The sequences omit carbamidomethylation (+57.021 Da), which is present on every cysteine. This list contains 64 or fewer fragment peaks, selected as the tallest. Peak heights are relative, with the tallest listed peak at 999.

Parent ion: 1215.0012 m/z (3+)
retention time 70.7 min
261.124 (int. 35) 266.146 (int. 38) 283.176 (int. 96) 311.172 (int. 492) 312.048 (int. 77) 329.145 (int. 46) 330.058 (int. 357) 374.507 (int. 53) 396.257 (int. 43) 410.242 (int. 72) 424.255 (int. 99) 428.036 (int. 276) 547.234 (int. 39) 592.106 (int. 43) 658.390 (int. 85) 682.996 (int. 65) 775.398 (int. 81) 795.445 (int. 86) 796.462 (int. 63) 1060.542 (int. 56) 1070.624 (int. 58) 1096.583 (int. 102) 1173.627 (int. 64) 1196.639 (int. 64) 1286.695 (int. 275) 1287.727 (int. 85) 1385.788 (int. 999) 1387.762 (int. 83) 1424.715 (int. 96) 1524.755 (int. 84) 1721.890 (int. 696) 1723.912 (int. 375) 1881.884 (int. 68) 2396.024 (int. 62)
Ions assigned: 658.39 = y6, 795.45 = y7, 1096.58 = y10, 1424.72 = y13, 1721.89 = y16, 1060.54 = b10, 1173.63 = b11, 1286.70 = b12, 1385.79 = b13, 311.17 = internal-VPN, 329.15 = internal-VND, 410.24 = internal-VPNV, 424.26 = internal-IVPN
Sequences that fit:
  DISPQAPTHILIVPNVLIPTVNDVTAEHELALGR (probable)
Mods: none; Elemental formula: C163H268N44O50; Mass error: +1.0 ppm; Matched intensity: 60%; Bonds covered: 9 of 33; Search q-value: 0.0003; Observed mass: 3641.982 Da

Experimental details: Runs appear to be phosphoproteomic analyses (HAMMOC phosphopeptide enrichment) of Klebsiella pneumoniae and a magA-related sample. The proteins had been digested by trypsin.